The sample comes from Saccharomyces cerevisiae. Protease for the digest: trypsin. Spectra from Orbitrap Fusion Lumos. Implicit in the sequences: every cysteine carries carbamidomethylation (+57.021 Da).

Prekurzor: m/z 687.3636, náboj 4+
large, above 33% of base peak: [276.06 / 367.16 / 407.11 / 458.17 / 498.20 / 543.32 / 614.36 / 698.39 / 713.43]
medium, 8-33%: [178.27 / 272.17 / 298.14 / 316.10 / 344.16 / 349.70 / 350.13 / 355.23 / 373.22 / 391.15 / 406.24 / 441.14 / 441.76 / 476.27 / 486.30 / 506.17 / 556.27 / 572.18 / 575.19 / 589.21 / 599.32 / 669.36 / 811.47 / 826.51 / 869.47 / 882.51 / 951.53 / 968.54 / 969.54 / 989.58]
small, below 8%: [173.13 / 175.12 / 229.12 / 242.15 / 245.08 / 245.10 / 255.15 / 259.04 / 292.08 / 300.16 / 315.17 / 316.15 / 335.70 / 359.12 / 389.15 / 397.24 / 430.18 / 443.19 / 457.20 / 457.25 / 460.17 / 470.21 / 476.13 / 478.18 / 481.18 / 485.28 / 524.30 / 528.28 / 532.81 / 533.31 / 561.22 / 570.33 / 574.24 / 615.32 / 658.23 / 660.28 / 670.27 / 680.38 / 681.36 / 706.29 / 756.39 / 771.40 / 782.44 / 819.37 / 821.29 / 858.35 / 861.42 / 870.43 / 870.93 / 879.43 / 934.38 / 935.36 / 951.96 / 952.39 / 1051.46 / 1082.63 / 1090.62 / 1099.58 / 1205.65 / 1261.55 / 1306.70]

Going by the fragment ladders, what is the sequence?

A neutral mass of 2745.425 Da follows from the precursor at m/z 687.3636 with charge 4+.

y series, read from the C-terminus, beginning at water plus a proton (19.018):
y1 175.12: +156.10 = R
y2 272.17: +97.05 = P
y3 373.22: +101.05 = T
y4 486.30: +113.08 = L/I
y5 543.32: +57.02 = G
y6 614.36: +71.04 = A
y7 713.43: +99.07 = V
y8 826.51: +113.08 = L/I
y9 989.58: +163.07 = Y
y10 1090.62: +101.04 = T
y11 1205.65: +115.03 = D
y12 1306.70: +101.05 = T
What is left from the last y ion to MH+: 1439.73 = an unread stretch

b ions in order from the N-terminus, measured from a proton (1.007):
b2 242.15: +241.14 = a gap (could be L/I + Q, in either order)
b3 355.23: +113.08 = L/I
b5 599.32: +244.09 = a gap (could be M(+15.99) + P, in either order)
b6 698.39: +99.07 = V
b7 811.47: +113.08 = L/I
b8 882.51: +71.04 = A
b9 969.54: +87.03 = S
b10 1082.63: +113.09 = L/I

Across the two ladders, b 1082.63 to the complement of y 1306.70: 358.11 = an unread stretch

Putting the steps together: [241.14 Da]L[244.09 Da]VLASL[358.11 Da]TDTYLVAGLTPR. This is not a full sequence. Mass does not tell L from I, so L stands for either.

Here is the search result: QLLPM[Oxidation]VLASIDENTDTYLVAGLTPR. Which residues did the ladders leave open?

- QL: calculated 241.143, observed 241.14
- PM[Oxidation]: calculated 244.088, observed 244.09
- DEN: calculated 358.112, observed 358.11
Its calculated mass is 2745.426 Da, and the precursor gives 2745.425.

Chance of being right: 0.99
Marked peaks: 175.12 (y1+) | 242.15 (b2+) | 255.15 (y2-NH3+) | 272.17 (y2+) | 298.14 (SID-H2O internal) | 316.15 (SID internal) | 344.16 (PM[Oxidation]V internal) | 355.23 (b3+) | 359.12 (DEN internal) | 373.22 (y3+) | 457.25 (LPM[Oxidation]V internal) | 460.17 (DENT internal) | 486.30 (y4+) | 528.28 (PM[Oxidation]VLA internal) | 543.32 (y5+) | 599.32 (b5+) | 614.36 (y6+) | 615.32 (PM[Oxidation]VLAS internal) | 680.38 (b6-H2O+) | 681.36 (b6-NH3+) | 698.39 (b6+) | 713.43 (y7+) | 811.47 (b7+) | 826.51 (y8+) | 882.51 (b8+) | 951.53 (b9-H2O+) | 969.54 (b9+) | 989.58 (y9+) | 1082.63 (b10+) | 1090.62 (y10+) | 1205.65 (y11+) | 1306.70 (y12+)